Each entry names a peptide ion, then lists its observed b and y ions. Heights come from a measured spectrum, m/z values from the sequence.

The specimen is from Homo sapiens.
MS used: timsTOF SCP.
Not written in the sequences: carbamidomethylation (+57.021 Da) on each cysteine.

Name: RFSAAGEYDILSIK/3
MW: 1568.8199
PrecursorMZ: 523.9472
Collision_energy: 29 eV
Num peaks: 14
260.197 14 y2
347.229 36 y3
360.177 60 b7++
391.209 33 b3
460.313 100 y4
462.246 62 b4
519.279 42 y9++
533.283 30 b5
573.397 50 y5
590.305 36 b6
590.316 57 y11++
688.424 40 y6
719.347 47 b7
851.487 13 y7

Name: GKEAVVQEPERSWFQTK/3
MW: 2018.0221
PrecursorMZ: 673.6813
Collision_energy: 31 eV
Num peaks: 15
248.160 78 y2
315.166 53 b3
386.203 63 b4
485.272 71 b5
523.287 47 y4
584.340 66 b6
589.801 100 y9++
612.323 91 b11++
718.352 49 y11++
748.878 73 b13++
767.886 77 y12++
817.420 81 y13++
841.441 35 b8
852.939 68 y14++
917.460 54 y15++

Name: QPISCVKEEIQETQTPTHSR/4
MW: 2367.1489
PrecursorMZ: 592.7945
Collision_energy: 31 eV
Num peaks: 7
299.159 47 y5++
399.210 96 y3
592.786 11 y10++
597.310 100 y5
698.358 30 y6
826.417 17 y7
927.464 55 y8

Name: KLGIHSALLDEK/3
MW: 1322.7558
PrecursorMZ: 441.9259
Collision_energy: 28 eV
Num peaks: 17
275.179 89 b5++
276.155 73 y2
299.208 72 b3
318.695 66 b6++
354.214 74 b7++
391.182 62 y3
456.743 16 y8++
504.266 44 y4
541.796 45 y10++
549.351 27 b5
598.338 100 y11++
617.350 22 y5
688.388 42 y6
707.420 30 b7
775.420 41 y7
820.504 39 b8
1048.615 40 b10

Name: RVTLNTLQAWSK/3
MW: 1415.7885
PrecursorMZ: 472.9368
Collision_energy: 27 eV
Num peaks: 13
234.145 44 y2
343.203 63 b6++
357.224 73 b3
420.224 43 y3
470.309 33 b4
474.251 21 y8++
491.261 32 y4
584.352 100 b5
619.320 52 y5
685.399 57 b6
732.404 39 y6
798.483 43 b7
833.452 23 y7

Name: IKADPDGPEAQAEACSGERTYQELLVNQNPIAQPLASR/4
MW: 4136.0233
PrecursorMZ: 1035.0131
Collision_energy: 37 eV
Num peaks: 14
333.188 67 y3
428.250 60 b4
446.272 77 y4
476.782 100 y9++
543.325 82 y5
597.833 80 y11++
671.383 48 y6
704.389 96 y13++
742.421 48 y7
760.931 67 y14++
952.557 29 y9
1066.600 33 y10
1194.659 38 y11
1308.702 48 y12

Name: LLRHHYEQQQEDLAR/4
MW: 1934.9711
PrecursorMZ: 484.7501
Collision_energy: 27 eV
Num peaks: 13
329.201 36 b5++
359.240 34 y3
474.267 55 y4
475.254 45 b7++
520.335 35 b4
539.283 49 b8++
603.310 100 y5
603.312 40 b9++
657.394 34 b5
667.342 27 b10++
731.368 47 y6
789.376 43 b12++
820.458 8 b6

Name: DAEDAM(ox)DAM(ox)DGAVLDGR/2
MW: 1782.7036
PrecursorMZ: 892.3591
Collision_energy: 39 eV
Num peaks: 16
232.140 62 y2
347.167 82 y3
431.141 100 b4
460.251 71 y4
502.178 59 b5
559.320 75 y5
630.357 29 y6
649.213 39 b6
687.378 64 y7
764.240 34 b7
949.441 77 y9
982.313 50 b9
1020.478 27 y10
1225.398 36 b12
1282.540 39 y12
1324.467 14 b13

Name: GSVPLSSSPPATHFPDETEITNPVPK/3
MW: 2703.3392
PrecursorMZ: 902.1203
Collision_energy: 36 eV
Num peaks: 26
244.129 72 b3
244.166 35 y2
341.182 57 b4
440.287 33 y4
454.266 55 b5
541.298 68 b6
554.330 44 y5
609.809 77 b13++
628.330 41 b7
670.341 43 y12++
683.344 100 b14++
715.362 56 b8
768.461 50 y7
898.447 84 y16++
904.429 73 b18++
968.950 27 b19++
995.499 27 y18++
1039.016 41 y19++
1081.552 20 b12
1082.531 47 y20++
1126.047 53 y21++
1181.563 18 b23++
1182.589 51 y22++
1218.611 43 b13
1231.098 75 b24++
1231.116 37 y23++

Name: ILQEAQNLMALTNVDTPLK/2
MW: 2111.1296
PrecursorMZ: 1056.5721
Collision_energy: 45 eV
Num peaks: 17
355.234 71 b3
357.250 32 y3
458.297 25 y4
484.277 89 b4
555.314 100 b5
573.324 13 y5
672.393 26 y6
683.372 38 b6
786.436 44 y7
797.415 28 b7
887.483 28 y8
910.499 28 b8
1000.567 27 y9
1041.540 22 b9
1071.604 5 y10
1112.577 12 b10
1202.645 35 y11

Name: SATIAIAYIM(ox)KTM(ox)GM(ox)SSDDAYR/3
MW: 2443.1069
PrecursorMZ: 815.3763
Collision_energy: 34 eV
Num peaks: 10
373.208 89 b4
444.245 100 b5
524.246 48 y4
628.366 93 b7
726.305 32 y6
816.396 27 b15++
908.881 44 y15++
944.400 28 y16++
1036.460 65 y18++
1093.002 60 y19++

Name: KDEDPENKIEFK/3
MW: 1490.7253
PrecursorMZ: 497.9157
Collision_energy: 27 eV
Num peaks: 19
294.181 66 y2
373.172 35 b3
389.727 58 y6++
423.224 67 y3
488.199 74 b4
502.774 83 y8++
535.262 81 b9++
536.308 57 y4
585.251 49 b5
599.783 100 b10++
624.809 49 y10++
664.403 24 y5
673.317 54 b11++
682.322 77 y11++
714.294 56 b6
778.446 31 y6
907.488 30 y7
1004.541 36 y8
1119.568 29 y9

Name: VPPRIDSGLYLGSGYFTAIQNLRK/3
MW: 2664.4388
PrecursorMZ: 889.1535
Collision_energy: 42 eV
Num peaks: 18
468.269 79 b9++
472.288 32 y8++
530.341 35 y4
545.822 100 y9++
549.801 35 b10++
627.354 91 y10++
634.854 80 b12++
658.399 78 y5
678.393 31 b6
706.880 92 b14++
771.484 76 y6
842.521 43 y7
861.946 75 b16++
935.531 40 b9
943.568 16 y8
947.989 57 b18++
1090.637 43 y9
1310.722 8 y11